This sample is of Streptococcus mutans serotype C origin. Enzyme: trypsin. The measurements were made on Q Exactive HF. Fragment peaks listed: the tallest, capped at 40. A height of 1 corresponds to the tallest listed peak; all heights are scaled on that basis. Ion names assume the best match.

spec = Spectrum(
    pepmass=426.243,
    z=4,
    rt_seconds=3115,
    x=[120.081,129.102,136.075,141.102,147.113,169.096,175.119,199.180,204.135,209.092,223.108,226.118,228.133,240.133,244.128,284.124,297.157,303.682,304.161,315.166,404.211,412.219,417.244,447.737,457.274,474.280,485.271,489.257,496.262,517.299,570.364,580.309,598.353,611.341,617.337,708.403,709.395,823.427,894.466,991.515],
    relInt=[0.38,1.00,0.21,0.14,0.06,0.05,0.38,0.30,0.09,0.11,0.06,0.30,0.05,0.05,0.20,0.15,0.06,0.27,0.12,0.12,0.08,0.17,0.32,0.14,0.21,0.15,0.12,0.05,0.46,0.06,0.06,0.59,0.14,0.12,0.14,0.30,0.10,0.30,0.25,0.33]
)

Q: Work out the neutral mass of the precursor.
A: Using (m/z − 1.00728) × 4, the mass is 1700.943 Da.

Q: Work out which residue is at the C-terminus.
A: That is arginine (R).

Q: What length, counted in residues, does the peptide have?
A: 15 residues in total.

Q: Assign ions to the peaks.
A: 175.12 is y1 +R, 304.16 is y2 +E, 417.24 is y3 +L, 580.31 is y4 +Y, 708.40 is y5 +K, 823.43 is y6 +D, 412.22 is y6++, 894.47 is y7 +A, 447.74 is y7++, 991.52 is y8 +P, 496.26 is y8++, 598.35 is b6, 199.18 is a2, 570.36 is a6, 141.10 is internal PA-CO, 169.10 is internal PA, 244.13 is internal DK, 284.12 is internal PAD, 315.17 is internal DKA, 136.08 is Y immonium

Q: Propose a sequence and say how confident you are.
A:
1) LLDKAGLPADKYLER 99%

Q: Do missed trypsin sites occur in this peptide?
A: Yes; the enzyme missed 2, after K4 and K11.